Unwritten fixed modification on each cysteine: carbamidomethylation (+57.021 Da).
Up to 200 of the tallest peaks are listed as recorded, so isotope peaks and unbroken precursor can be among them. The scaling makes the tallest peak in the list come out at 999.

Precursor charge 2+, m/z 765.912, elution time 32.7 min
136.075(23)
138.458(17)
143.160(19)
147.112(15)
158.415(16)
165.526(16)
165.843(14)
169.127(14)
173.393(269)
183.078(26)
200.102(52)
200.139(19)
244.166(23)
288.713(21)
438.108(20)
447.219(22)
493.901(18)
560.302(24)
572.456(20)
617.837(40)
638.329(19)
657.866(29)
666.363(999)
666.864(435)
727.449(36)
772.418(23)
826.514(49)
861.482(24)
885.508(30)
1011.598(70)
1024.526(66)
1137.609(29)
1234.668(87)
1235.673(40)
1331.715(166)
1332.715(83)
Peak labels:
147.112 → y1 +K
447.219 → y4 +GNE
560.302 → y5 +I
1024.526 → y9
1137.609 → y10 +L
1234.668 → y11 +P
617.837 → y11++
1331.715 → y12 +P
666.363 → y12++
200.102 → b2 +AQ
183.078 → b2-NH3
136.075 → imm(Y)
666.864 → y12++ 13C
1235.673 → y11 13C
1332.715 → y12 13C
Assignment: AQPPLYSTLIGNEK (confident, 99%)
Formula: C69H111N17O22 | Intensity explained: 73% | Source protein: DNA topoisomerase (ATP-hydrolyzing) (gyrBR, A0A0D8FW09) | Specificity: one end was not made by the enzyme | Stretches of unproven order: A1-Q2, Y6-L9, G11-E13

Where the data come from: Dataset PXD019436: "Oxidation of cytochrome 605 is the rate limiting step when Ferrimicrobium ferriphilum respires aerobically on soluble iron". Organism: Ferrimicrobium acidiphilum DSM 19497. The study asks which respiratory proteins let the acidophilic actinobacterium Ferrimicrobium acidiphilum oxidise extracellular ferrous iron, combining in situ absorbance kinetics on intact cells with genomic and proteomic analysis. For the proteome, a single cell pellet was digested and fractionated offline into 12 fractions, each analysed by LC-MS/MS. Recorded for this sample: run type: fraction series; strain: DSM 19497; material: cells; fraction: basic reverse phase fraction 11. Proteolysis was carried out with trypsin. The spectra come from Orbitrap Fusion, and fragmentation was by HCD.